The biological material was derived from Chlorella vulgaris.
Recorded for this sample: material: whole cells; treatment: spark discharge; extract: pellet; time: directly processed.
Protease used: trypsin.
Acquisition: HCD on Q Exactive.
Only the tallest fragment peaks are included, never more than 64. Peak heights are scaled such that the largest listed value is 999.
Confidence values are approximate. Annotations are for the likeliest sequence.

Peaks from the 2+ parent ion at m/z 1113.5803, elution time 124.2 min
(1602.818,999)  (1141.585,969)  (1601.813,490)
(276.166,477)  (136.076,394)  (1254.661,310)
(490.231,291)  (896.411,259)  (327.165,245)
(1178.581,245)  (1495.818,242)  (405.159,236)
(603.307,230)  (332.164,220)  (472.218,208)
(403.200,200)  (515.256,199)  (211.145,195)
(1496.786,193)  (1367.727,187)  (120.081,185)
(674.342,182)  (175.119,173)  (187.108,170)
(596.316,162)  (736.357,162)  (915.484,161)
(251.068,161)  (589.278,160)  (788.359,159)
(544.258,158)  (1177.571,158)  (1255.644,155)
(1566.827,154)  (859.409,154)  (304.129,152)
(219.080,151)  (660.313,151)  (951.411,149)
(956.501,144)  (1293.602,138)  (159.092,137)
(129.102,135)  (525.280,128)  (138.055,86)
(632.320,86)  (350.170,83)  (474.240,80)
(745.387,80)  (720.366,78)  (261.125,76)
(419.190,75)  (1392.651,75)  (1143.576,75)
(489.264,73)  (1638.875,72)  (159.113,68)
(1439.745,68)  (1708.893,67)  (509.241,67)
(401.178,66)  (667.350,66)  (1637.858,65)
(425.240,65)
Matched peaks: y1-H2O at 129.102, imm W at 159.092, int AM[Oxidation]L at 332.164, int AM[Oxidation]LA at 403.200, b3 at 405.159, y5 at 489.264, b5-CH4SO at 525.280, b5 at 589.278, b6-CH4SO at 596.316, y6 at 603.307, a6 at 632.320, b6 at 660.313, b7-CH4SO at 667.350, y7 at 674.342, y8 at 745.387, b8 at 788.359, b9 at 859.409, y10 at 915.484, y12 at 1141.585, y13 at 1254.661, y14 at 1367.727, y16 at 1495.818, y17 at 1566.827, y18 at 1637.858, y18 isotope at 1638.875, y19 at 1708.893
Call: WAM[Oxidation]LAAAGAIIPEGLAANGADVK, probability 98%
Error: -2.4 ppm; Intensity explained: 40%; Backbone bonds with an ion: 14 of 22; Protein match: Chlorophyll a-b binding protein, chloroplastic (D9Q98_000506, A0A9D4TYD8); Organism: Chlorella vulgaris; Order not fixed by the main ion series: W1-M3, P12-E13, G14-L15, G19-K23